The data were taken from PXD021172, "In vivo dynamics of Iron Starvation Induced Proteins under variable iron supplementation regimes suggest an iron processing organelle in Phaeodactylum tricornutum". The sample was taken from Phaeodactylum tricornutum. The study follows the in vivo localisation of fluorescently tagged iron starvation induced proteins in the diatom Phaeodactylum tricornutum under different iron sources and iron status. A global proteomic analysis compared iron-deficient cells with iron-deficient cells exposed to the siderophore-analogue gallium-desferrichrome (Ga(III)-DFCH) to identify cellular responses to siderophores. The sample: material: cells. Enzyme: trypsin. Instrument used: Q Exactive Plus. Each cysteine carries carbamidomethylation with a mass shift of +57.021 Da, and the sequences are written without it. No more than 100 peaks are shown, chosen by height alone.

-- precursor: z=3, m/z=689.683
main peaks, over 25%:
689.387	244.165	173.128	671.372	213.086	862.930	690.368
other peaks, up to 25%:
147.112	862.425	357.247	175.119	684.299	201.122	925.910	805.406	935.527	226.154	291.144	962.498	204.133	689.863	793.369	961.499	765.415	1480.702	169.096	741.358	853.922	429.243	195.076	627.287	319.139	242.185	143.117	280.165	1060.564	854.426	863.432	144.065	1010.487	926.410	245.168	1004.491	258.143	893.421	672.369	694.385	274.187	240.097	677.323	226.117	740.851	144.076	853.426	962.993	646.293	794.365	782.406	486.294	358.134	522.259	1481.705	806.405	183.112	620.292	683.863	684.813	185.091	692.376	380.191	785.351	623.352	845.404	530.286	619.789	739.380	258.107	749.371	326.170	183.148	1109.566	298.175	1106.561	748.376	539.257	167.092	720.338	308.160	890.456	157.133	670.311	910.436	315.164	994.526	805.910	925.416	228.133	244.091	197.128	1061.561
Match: [Acetyl]-TSLNDQESSKGLAAHEIPK
Conf.: 0.99
Calculated mass: 2066.0280 Da | Explained intensity: 36% | Cleavages seen: 12 of 18 | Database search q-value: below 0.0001 | Residues whose order the peaks leave open: S2-L3, D5-Q6, E7-K10, G11-L12
Peak annotations:
  244.165 y2
  213.086 b2-H2O
  862.930 y16(2+) 13C
  147.112 y1
  862.425 y16(2+)
  357.247 y3
  805.406 y15(2+)
  935.527 y9
  226.154 y2-H2O
  962.498 y18(2+)
  765.415 y7
  853.922 y16-NH3(2+)
  854.426 y16-NH3(2+) 13C
  863.432 y16(2+) 13C2
  144.065 b1
  245.168 y2 13C
  694.385 y6
  853.426 y16-H2O(2+)
  962.993 y18(2+) 13C
  486.294 y4
  358.134 int(NDQ)
  806.405 y15(2+) 13C2
  683.863 y13(2+)
  380.191 int(HEI)
  623.352 y5
  739.380 y14-NH3(2+)
  326.170 b3-H2O
  315.164 int(SLN)
  805.910 y15(2+) 13C